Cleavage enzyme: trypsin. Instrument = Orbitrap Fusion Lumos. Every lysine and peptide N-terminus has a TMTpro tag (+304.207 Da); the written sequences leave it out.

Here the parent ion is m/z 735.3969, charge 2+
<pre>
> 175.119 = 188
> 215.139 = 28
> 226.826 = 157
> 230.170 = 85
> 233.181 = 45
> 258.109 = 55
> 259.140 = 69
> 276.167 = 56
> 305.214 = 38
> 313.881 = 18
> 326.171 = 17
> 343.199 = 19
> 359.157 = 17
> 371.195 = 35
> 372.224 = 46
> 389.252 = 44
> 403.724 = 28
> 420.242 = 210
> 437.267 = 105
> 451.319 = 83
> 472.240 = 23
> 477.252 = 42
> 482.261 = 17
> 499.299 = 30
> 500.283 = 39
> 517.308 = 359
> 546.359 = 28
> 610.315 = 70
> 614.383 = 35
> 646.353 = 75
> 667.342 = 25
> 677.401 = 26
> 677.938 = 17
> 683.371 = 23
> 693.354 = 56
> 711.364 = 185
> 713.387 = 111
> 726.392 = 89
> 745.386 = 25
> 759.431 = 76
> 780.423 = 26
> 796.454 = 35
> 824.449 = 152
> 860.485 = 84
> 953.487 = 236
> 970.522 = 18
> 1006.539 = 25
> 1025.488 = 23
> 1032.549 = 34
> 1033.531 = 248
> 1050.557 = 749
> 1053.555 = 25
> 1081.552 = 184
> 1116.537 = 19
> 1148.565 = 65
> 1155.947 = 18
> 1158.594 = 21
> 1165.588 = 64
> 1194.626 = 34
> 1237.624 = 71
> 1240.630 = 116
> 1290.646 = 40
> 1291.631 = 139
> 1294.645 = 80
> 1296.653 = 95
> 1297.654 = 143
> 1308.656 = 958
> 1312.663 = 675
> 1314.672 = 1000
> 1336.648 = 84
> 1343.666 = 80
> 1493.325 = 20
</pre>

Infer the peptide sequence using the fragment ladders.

Precursor at m/z 735.3969 and 2+, hence neutral mass 1468.779 Da.

The y-ion series, read from the C-terminus, with a start of 19.018 (water plus a proton):
y1 175.119: +156.101 = R
y2 276.167: +101.048 = T
y3 389.252: +113.085 = L/I
y4 517.308: +128.056 = Q
y5 646.353: +129.045 = E
y6 759.431: +113.078 = L/I
y7 860.485: +101.054 = T
y8 1050.557: +190.072 = W(+3.99)
MH+ minus the last y ion: 419.23 = D with the terminal +304.21

b fragments, read from the N-terminus, starting with one proton (1.007):
b1 420.242: +419.235 = D with the terminal +304.21
b2 610.315: +190.073 = W(+3.99)
b3 711.364: +101.049 = T
b4 824.449: +113.085 = L/I
b5 953.487: +129.038 = E
b6 1081.552: +128.065 = Q
b7 1194.626: +113.074 = L/I
The gap from the last b ion to the whole peptide (MH+, less water) is 257.15, which corresponds to a mass that would fit R + T

The matched peptide is DW[Trp->Kynurenin]TIEQITR, calculated mass 1468.785 Da. The steps do not tell L from I, so the letters chosen there are not shown by the ladders.

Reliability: very likely
Ions assigned:
175.119: y_1
215.139: int TI
258.109: int EQ
259.140: y_2-NH3
276.167: y_2
305.214: whole tag
343.199: int QIT
371.195: int IEQ
372.224: y_3-NH3
389.252: y_3
420.242: b_1
472.240: int TIEQ
499.299: y_4-H2O
500.283: y_4-NH3
517.308: y_4
610.315: b_2
646.353: y_5
683.371: a_3
693.354: b_3-H2O
711.364: b_3
726.392: parent-H2O^2
759.431: y_6
796.454: a_4
824.449: b_4
860.485: y_7
953.487: b_5
1032.549: y_8-H2O
1033.531: y_8-NH3
1050.557: y_8
1053.555: a_6
1081.552: b_6
1194.626: b_7